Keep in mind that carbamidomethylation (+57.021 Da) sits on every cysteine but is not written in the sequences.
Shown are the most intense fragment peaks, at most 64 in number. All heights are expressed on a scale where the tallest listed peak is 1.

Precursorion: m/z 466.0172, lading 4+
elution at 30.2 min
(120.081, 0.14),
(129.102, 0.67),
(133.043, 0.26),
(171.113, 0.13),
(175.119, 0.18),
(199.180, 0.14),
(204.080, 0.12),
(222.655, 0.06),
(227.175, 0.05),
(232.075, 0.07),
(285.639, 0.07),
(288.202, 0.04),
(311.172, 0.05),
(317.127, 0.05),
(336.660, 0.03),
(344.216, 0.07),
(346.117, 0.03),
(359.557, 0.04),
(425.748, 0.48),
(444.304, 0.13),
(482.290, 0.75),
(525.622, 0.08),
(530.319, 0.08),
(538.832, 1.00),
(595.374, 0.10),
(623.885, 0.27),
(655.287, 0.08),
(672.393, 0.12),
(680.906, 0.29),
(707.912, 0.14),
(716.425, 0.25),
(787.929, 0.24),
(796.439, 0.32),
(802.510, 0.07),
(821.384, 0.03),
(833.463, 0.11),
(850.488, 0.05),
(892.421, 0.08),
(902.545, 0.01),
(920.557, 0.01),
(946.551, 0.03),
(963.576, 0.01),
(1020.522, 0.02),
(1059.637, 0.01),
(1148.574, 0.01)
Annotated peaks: imm. C(cam) at 133.043; b2 at 171.113; y1 at 175.119; int LL-CO at 199.180; int CA-CO at 204.080; y3++ at 222.655; int LL at 227.175; int CA at 232.075; y2 at 288.202; int GVC at 317.127; y5++ at 344.216; int CAN at 346.117; y8+++ at 359.557; y6++ at 425.748; y3 at 444.304; y7++ at 482.290; y8-NH3++ at 530.319; y8++ at 538.832; y9++ at 595.374; y10++ at 623.885; b7-NH3 at 655.287; y11-NH3++ at 672.393; y11++ at 680.906; y12-NH3++ at 707.912; y12++ at 716.425; y13-NH3++ at 787.929; y13++ at 796.439; y6-NH3 at 833.463; y6 at 850.488; y7-NH3 at 946.551; y7 at 963.576; y8-NH3 at 1059.637
First choice: LGVCANGLLIYKDRLR
Certainty: almost certain
Precursor error: -0.4 ppm
Explained intensity: 82%
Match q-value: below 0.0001
Precursor neutral mass: 1860.040 Da
Order taken from the database: L1-G2, K12-D13

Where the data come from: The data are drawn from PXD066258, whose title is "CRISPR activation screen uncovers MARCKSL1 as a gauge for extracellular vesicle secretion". The specimen is from Homo sapiens. The proteins had been digested by trypsin. How were the ions fragmented? By HCD.